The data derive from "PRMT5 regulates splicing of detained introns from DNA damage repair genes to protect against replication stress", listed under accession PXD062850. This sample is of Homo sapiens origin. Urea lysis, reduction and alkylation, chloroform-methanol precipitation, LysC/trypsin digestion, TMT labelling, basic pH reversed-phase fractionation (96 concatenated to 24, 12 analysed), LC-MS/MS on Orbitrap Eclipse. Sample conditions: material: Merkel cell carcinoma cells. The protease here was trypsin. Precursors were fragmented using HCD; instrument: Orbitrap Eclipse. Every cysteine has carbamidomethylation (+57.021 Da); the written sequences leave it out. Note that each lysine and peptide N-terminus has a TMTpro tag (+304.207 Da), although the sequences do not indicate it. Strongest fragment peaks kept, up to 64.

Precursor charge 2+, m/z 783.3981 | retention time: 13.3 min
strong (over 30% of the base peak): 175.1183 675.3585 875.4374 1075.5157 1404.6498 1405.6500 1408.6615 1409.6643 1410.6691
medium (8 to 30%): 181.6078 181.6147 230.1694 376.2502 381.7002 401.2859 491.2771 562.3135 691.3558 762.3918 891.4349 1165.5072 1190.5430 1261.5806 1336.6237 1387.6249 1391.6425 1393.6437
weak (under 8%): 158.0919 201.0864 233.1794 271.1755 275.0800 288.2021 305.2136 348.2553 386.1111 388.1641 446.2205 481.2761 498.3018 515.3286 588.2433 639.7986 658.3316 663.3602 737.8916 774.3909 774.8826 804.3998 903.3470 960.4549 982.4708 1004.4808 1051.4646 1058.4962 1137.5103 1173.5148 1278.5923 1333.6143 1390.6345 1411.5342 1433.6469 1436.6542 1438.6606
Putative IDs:
* ADAEAECNILR 0.99
Formula: C58[13C]7H109N17[15N]2O23S
Precursor error: -1.5 ppm
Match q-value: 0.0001
Protein match: SAGA-associated factor 29 (SGF29, Q96ES7)
Precursor neutral mass: 1564.782 Da
Residues whose order the peaks leave open: none
Annotated peaks: 158.0919 [y1-NH3]; 175.1183 [y1]; 201.0864 [int. AE]; 271.1755 [y2-NH3]; 275.0800 [int. CN]; 288.2021 [y2]; 305.2136 [tag ion]; 348.2553 [a1]; 376.2502 [b1]; 388.1641 [int. CNI]; 401.2859 [y3]; 491.2771 [b2]; 498.3018 [y4-NH3]; 515.3286 [y4]; 562.3135 [b3]; 658.3316 [y5-NH3]; 663.3602 [a4]; 675.3585 [y5]; 691.3558 [b4]; 762.3918 [b5]; 774.3909 [precursor-H2O 2+]; 774.8826 [precursor-NH3 2+]; 804.3998 [y6]; 875.4374 [y7]; 891.4349 [b6]; 1004.4808 [y8]; 1051.4646 [b7]; 1058.4962 [y9-NH3]; 1075.5157 [y9]; 1137.5103 [a8]; 1165.5072 [b8]; 1173.5148 [y10-NH3]; 1190.5430 [y10]; 1278.5923 [b9]